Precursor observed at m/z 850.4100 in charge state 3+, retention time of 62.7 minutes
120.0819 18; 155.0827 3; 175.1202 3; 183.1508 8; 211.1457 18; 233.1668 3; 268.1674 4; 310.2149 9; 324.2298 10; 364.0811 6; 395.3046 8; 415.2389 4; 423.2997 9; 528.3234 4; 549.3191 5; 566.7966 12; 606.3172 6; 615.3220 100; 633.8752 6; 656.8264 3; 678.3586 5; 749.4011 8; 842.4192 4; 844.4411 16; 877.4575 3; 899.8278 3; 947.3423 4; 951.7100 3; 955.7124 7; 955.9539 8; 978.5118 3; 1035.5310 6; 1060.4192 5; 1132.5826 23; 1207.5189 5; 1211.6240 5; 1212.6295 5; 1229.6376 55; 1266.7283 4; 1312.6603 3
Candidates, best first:
1) SC[Carbamidomethyl]DVESN[Deamidated]PGIFLPPGTQAEFNLR (0.99)
Formula: C111H169N29O38S
Calculated monoisotopic mass: 2548.1904 Da
Explained intensity: 73%
Protein match: Sex hormone-binding globulin (SHBG, P04278)
Taxon: Homo sapiens
Fragment annotation: F immonium = 120.08 | internal PG = 155.08 | y_1 = 175.12 | internal LP-CO = 183.15 | internal LP = 211.15 | internal PGI = 268.17 | internal PGIF = 415.24 | internal PGIFL = 528.32 | y_4 = 549.32 | y_10++ = 566.80 | y_11-H2O++ = 606.32 | y_11++ = 615.32 | y_5 = 678.36 | y_6 = 749.40 | y_7 = 877.46 | b_9 = 947.34 | y_8 = 978.51 | y_9 = 1035.53 | y_10 = 1132.58 | y_11-H2O = 1211.62 | y_11-H2O isotope = 1212.63 | y_11 = 1229.64

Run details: This one is from Homo sapiens. The proteins were cleaved with trypsin. Spectra were acquired by HCD fragmentation.